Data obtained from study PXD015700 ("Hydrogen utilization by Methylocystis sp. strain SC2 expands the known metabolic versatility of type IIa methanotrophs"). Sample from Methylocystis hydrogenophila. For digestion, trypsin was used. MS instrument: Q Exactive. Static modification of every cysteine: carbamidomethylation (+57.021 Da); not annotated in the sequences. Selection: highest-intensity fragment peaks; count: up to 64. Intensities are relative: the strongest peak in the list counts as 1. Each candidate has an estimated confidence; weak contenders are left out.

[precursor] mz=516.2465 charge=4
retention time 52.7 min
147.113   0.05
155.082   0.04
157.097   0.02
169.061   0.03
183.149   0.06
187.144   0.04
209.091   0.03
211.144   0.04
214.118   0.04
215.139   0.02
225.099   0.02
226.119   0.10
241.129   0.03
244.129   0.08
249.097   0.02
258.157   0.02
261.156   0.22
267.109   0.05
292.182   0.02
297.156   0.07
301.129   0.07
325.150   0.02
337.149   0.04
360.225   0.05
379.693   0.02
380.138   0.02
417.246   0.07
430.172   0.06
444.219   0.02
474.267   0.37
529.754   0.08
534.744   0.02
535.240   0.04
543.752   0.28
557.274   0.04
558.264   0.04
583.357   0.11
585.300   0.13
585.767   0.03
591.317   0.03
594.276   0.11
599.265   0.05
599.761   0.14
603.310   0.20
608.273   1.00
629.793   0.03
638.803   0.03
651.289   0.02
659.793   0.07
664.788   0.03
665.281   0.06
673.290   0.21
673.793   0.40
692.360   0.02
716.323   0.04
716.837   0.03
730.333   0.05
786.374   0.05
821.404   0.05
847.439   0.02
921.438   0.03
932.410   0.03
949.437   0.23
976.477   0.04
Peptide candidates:
  TREGNDLYHEMIEGGVNK (0.99)
Theoretical neutral mass: 2060.9586 Da; Precursor mass error: -0.8 ppm; Share of listed intensity explained: 79%; Cleavages seen: 15 of 17; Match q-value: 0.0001; Protein: ATP synthase subunit beta (atpD, A0A3G8M5E6); Neutral mass: 2060.957 Da; Order not shown by the fragments: T1-R2, E3-G4
Peaks accounted for: 608.273 b(10)²⁺ | 673.793 b(11)²⁺ | 474.267 y(5) | 543.752 b(9)²⁺ | 949.437 b(8) | 261.156 y(2) | 673.290 b(6) | 603.310 y(6) | 599.761 b(10)-NH3²⁺ | 585.300 y(6)-H2O | 244.129 y(2)-NH3 | 301.129 int(YH) | 417.246 y(4) | 665.281 b(11)-NH3²⁺ | 430.172 int(YHE) | 599.265 b(10)-H2O²⁺ | 730.333 b(12)²⁺ | 786.374 b(7) | 147.113 y(1) | 360.225 y(3) | 267.109 int(HE) | 558.264 b(5) | 214.118 int(VN) | 535.240 b(9)-NH3²⁺ | 557.274 y(10)²⁺ | 976.477 y(9) | 337.149 b(6)²⁺ | 638.803 y(11)²⁺ | 664.788 b(11)-H2O²⁺ | 932.410 b(8)-NH3 | 921.438 a(8) | 629.793 y(11)-H2O²⁺ | 241.129 b(2)-NH3 | 444.219 b(4) | 157.097 int(GV) | 847.439 y(8) | 258.157 b(2) | 534.744 b(9)-H2O²⁺ | 249.097 int(HE-H2O)